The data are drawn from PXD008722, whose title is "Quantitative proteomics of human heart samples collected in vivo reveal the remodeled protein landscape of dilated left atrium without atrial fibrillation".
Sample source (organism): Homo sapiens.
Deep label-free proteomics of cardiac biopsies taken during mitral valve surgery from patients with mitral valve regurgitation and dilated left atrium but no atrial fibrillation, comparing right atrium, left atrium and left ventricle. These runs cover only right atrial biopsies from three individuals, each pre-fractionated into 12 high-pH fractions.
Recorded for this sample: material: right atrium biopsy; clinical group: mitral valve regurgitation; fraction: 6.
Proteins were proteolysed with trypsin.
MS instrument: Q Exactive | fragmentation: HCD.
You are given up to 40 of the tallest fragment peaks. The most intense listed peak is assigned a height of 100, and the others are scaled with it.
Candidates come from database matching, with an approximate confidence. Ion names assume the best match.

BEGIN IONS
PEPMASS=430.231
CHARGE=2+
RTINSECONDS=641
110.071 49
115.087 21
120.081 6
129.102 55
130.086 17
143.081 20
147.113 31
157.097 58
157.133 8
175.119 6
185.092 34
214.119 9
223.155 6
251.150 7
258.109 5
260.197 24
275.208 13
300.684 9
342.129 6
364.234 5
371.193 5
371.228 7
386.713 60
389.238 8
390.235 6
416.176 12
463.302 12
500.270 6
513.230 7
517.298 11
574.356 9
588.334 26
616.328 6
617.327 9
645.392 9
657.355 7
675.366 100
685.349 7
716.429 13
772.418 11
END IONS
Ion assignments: 147.113 y1 +K; 260.197 y2 +L; 389.238 y3 +E; 517.298 y4 +Q; 588.334 y5 +A; 675.366 y6 +S; 772.418 y7 +P; 386.713 y7^2+; 185.092 b2 +SP; 129.102 y1-H2O; 130.086 y1-NH3; 371.228 y3-H2O; 500.270 y4-NH3; 657.355 y6-H2O; 157.097 a2; 258.109 int(QE); 371.193 int(QEL); 416.176 int(SAQE); 513.230 int(PSAQE)
Proposed peptide: SPSAQELK
Match confidence: 0.99
Formula: C36H62N10O14
Calculated mass: 858.4447 Da
Share of listed intensity explained: 67%
Bond coverage: 7 of 7
Measured neutral mass: 858.447 Da
Order not shown by the fragments: none